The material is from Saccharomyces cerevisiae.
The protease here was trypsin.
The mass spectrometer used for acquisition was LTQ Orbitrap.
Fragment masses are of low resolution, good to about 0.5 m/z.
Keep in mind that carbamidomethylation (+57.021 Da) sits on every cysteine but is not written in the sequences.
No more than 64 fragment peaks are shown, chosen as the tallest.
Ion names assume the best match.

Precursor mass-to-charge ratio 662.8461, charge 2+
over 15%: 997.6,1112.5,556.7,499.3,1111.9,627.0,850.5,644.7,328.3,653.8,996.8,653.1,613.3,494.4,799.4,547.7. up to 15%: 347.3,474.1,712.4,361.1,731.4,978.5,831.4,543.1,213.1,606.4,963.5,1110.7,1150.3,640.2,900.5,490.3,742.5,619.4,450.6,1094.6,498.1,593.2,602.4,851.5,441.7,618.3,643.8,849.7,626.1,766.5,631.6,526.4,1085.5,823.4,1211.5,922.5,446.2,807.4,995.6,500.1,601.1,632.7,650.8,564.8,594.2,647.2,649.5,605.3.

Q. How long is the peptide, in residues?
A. Its length is 12 residues.

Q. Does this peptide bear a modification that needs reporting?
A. Yes. To report: a heavy SILAC label on R12.

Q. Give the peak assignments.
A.
613.3,y5
742.5,y6
799.4,y7
900.5,y8
997.6,y9
499.3,y9^2
1112.5,y10
556.7,y10^2
1211.5,y11
606.4,y11^2
213.1,b2
328.3,b3
526.4,b5
712.4,b7
1094.6,y10-H2O
807.4,b8-H2O
653.8,precursor-H2O^2

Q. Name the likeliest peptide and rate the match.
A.
#1 IVDPTGELFGDR[Label:13C(6)] [0.99]

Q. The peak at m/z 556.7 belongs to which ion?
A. Identity of m/z 556.7: y10^2 - the last 10 residues (DPTGELFGDR), charge 2+.

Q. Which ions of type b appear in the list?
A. b2, b3, b5 and b7.

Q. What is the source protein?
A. RNA polymerase II subunit A C-terminal domain phosphatase (FCP1, Q03254), residues 283 to 294.

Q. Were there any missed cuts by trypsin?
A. Missed sites: 0.